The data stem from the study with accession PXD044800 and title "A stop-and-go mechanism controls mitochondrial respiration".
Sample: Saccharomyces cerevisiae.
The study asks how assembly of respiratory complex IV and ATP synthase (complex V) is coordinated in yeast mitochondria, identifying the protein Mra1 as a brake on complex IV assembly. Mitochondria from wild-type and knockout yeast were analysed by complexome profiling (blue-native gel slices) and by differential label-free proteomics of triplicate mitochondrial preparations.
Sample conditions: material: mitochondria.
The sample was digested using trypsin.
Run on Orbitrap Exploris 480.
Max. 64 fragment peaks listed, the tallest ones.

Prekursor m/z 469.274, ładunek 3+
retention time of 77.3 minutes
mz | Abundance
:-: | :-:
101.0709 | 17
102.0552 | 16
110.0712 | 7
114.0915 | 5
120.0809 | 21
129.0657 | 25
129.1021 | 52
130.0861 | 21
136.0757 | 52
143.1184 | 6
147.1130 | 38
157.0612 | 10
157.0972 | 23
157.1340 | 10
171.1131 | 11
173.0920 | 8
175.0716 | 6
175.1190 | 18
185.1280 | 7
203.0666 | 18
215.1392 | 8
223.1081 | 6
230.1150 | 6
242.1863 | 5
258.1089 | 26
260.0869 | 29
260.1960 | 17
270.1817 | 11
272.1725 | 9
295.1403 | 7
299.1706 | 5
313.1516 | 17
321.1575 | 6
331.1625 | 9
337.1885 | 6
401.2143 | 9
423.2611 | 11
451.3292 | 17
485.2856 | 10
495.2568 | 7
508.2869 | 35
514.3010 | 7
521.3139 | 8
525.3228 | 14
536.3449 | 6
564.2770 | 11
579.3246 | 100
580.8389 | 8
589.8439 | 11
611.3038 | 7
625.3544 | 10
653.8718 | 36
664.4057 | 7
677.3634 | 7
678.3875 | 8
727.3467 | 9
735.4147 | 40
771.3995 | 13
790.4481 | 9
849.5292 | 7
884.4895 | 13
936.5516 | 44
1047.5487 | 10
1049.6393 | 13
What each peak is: 101.07 = imm. Q; 102.06 = imm. E; 129.10 = a2; 130.09 = y1-NH3; 136.08 = imm. Y; 147.11 = y1; 157.10 = b2; 242.19 = y2-H2O; 258.11 = internal-GAE; 260.20 = y2; 401.21 = internal-SK[+57.0215]Q; 423.26 = y3; 514.30 = internal-ISK[+57.0215]Q; 525.32 = y8++; 536.34 = y4; 580.84 = y9-H2O++; 589.84 = y9++; 653.87 = y11++; 664.41 = y5; 849.53 = y6; 936.55 = y7; 1049.64 = y8
Peptide matches:
  VGAEISK[+57.0215]QIYLK | good
Elemental formula: C64H108N16O19; Share of listed intensity explained: 43%; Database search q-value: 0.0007; Source protein: ATP synthase subunit g, mitochondrial (ATP20, Q12233); Location: 29-40; Species: Saccharomyces cerevisiae; Measured neutral mass: 1404.800 Da; Order not shown by the fragments: none